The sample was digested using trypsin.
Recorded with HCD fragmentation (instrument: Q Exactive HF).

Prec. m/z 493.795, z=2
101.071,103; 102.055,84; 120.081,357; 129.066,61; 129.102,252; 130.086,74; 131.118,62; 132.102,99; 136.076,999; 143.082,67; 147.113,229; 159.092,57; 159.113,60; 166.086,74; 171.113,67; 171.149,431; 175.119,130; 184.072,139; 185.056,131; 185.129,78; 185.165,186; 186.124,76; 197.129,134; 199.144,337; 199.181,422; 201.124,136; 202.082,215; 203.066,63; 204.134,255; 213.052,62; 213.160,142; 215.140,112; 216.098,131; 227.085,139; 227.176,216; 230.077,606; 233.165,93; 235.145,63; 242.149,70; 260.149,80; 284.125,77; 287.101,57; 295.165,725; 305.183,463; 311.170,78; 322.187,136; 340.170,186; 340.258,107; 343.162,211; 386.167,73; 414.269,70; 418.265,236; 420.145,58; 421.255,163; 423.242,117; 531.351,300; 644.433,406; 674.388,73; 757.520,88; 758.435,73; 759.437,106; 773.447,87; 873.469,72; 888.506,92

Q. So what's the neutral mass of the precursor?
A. With 1.00728 as the proton mass, (m/z − 1.00728) × 2 = 985.575 Da.

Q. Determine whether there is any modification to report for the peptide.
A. No, nothing to report.

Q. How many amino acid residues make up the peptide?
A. 9 amino acid residues.

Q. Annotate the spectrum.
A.
| m/z | ion |
|---|---|
| 129.102 | y1-H2O |
| 130.086 | y1-NH3 |
| 147.113 | y1 |
| 186.124 | y2-H2O |
| 201.124 | y4-NH3++ |
| 202.082 | a2 |
| 204.134 | y2 |
| 213.052 | b2-NH3 |
| 230.077 | b2 |
| 305.183 | y3 |
| 340.258 | internal-IIL |
| 343.162 | b3 |
| 418.265 | y4 |
| 531.351 | y5 |
| 644.433 | y6 |
| 757.520 | y7 |

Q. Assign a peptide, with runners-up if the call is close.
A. NDIILITGK
Estimated confidence: high, 99%